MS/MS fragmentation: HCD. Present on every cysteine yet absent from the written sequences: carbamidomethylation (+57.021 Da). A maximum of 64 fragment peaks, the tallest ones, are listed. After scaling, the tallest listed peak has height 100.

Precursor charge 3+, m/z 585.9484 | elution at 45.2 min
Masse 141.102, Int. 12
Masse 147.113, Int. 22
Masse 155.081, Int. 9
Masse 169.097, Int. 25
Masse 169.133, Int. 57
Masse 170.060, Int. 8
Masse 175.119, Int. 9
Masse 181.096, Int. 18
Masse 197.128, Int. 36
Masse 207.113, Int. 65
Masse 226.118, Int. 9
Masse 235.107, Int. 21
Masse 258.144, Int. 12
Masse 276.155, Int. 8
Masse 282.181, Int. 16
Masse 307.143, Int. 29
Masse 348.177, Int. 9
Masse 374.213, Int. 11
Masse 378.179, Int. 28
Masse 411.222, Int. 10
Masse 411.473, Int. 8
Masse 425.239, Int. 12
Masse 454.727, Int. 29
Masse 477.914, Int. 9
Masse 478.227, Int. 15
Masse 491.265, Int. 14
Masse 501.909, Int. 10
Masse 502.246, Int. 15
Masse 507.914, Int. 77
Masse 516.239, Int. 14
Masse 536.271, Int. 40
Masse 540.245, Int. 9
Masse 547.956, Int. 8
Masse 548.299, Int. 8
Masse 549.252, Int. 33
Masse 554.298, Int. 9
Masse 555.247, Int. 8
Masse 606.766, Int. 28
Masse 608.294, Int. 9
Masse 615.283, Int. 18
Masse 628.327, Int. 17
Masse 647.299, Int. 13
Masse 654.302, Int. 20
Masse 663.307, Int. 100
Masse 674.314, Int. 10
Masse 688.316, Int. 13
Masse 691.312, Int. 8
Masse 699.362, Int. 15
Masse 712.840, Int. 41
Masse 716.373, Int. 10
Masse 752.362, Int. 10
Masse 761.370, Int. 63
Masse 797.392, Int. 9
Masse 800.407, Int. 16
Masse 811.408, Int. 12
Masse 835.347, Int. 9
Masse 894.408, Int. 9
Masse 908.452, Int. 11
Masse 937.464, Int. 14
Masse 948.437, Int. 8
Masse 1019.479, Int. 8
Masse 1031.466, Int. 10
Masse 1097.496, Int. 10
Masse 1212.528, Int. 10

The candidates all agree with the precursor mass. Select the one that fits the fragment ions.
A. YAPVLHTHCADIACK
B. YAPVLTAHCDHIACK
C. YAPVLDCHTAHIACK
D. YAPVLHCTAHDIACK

Answer: C (YAPVLDCHTAHIACK). Compare the matched b and y ions: 10 for A, 11 for B, 16 for C and 10 for D.

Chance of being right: 0.99
Matched peaks:
- 663.31: y11++
- 507.91: y13+++
- 207.11: a2+
- 761.37: y13++
- 169.13: internal PV-CO
- 712.84: y12++
- 197.13: internal PV
- 549.25: y9++
- 307.14: y2+
- 378.18: y3+
- 606.77: y10++
- 169.10: internal AP
- 147.11: y1+
- 235.11: b2+
- 654.30: y11-H2O++
- 628.33: y5+
- 800.41: y7+
- 699.36: y6+
- 491.27: y4+
- 937.46: y8+
- 425.24: internal PVLD
- 141.10: internal AP-CO
- 1212.53: y10+
- 1097.50: y9+
- 752.36: y13-H2O++
- 540.25: y9-H2O++